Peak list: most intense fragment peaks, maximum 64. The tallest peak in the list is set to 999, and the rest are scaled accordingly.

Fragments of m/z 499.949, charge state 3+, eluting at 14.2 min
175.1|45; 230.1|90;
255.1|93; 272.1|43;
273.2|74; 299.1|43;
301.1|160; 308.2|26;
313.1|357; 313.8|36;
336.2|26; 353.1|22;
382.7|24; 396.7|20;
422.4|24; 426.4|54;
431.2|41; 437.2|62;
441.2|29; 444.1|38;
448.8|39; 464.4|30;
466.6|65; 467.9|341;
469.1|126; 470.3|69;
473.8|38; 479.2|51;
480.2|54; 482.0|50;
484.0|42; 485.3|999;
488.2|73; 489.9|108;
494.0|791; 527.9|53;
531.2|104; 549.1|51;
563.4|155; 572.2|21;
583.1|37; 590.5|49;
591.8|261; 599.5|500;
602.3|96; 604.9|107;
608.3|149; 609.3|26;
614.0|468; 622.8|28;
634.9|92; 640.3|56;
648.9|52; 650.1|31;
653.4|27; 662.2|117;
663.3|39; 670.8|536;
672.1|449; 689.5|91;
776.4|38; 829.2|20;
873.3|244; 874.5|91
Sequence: [+229.1629]-APARPSSASATPR [0.99]
Molecular formula: C60[13C]4H109N20[15N]O20
Cleavages seen: 9 of 12
Protein: Microtubule-associated protein 1S (Map1s, Q8C052)
Residues: 780-792
Taxon: Mus musculus
Ion assignments:
175.1 → y1
255.1 → y2-NH3
272.1 → y2
273.2 → a1
301.1 → b1
313.1 → b4++
437.2 → y9++
441.2 → a3
444.1 → y4
448.8 → b7++
494.0 → p-H2O+++
531.2 → y5
563.4 → b10++
599.5 → y12++
602.3 → y6
604.9 → b11-H2O++
608.3 → b4-NH3
609.3 → b4-NH3 isotope
614.0 → b11++
662.2 → b12++
776.4 → y8
873.3 → y9
874.5 → y9 isotope

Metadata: The study covers Homo sapiens and Mus musculus. The peptides come from proteins digested with trypsin. MS2 fragmentation method: CID. Fragments were measured at unit resolution, so match them within 0.5 m/z.